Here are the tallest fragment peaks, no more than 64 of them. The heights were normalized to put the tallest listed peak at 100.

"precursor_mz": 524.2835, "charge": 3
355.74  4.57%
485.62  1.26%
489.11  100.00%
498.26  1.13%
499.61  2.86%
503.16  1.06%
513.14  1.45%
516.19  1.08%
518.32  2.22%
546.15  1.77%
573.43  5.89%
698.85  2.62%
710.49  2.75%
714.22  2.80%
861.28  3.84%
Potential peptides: {"[TMT6plex]-GC[Carbamidomethyl]VPAFHGIVER": "99%"}
Molecular formula: C67[13C]4H112N19[15N]O18S | Precursor error: -0.1 ppm | Bond coverage: 6 of 11 | Protein: Inositol-trisphosphate 3-kinase A (Itpka, Q8R071) | Location: 227-238 | Species: Mus musculus | Precursor neutral mass: 1569.829 Da
Annotation: 355.74 -> y6(2+), 499.61 -> b7(2+), 516.19 -> y4, 546.15 -> b3, 573.43 -> y5, 698.85 -> b11(2+), 710.49 -> y6, 714.22 -> b5, 861.28 -> b6

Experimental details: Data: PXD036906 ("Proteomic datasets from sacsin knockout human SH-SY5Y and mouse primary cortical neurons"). The sample comes from Mus musculus. Proteolytic enzyme: trypsin. How were the ions fragmented? By CID. Low-resolution MS/MS; allow 0.5 m/z on fragment masses.